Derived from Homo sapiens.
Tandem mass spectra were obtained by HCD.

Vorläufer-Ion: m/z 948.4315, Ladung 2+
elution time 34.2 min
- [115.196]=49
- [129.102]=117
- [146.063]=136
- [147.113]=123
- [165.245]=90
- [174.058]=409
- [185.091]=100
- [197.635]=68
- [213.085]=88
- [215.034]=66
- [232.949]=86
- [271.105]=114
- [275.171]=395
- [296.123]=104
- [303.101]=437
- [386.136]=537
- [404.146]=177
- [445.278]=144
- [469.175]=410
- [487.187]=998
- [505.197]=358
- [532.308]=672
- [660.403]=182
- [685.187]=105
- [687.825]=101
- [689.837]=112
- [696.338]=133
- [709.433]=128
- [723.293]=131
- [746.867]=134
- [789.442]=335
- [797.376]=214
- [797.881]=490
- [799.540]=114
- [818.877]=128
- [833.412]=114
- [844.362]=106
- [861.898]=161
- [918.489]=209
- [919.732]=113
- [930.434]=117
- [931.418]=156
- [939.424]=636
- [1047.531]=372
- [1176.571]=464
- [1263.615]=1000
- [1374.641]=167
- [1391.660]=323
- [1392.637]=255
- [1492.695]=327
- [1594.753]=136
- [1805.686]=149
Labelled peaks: 147.113 (y1); 275.171 (y3); 445.278 (y5); 532.308 (y6); 660.403 (y7); 789.442 (y8); 918.489 (y9); 1047.531 (y10); 1176.571 (y11); 1263.615 (y12); 1391.660 (y13); 696.338 (y13²⁺); 1492.695 (y14); 746.867 (y14²⁺); 797.376 (y15²⁺); 861.898 (y16²⁺); 174.058 (b1); 303.101 (b2); 404.146 (b3); 505.197 (b4); 129.102 (y1-H2O); 1374.641 (y13-NH3); 687.825 (y13-NH3²⁺); 386.136 (b3-H2O); 487.187 (b4-H2O); 146.063 (a1); 939.424 (precursor-H2O²⁺)
Peptide call: (ac)-METTQSEEEEKSGLGAK, 99%
Elemental formula: C76H126N20O34S | Neutral mass: 1894.848 Da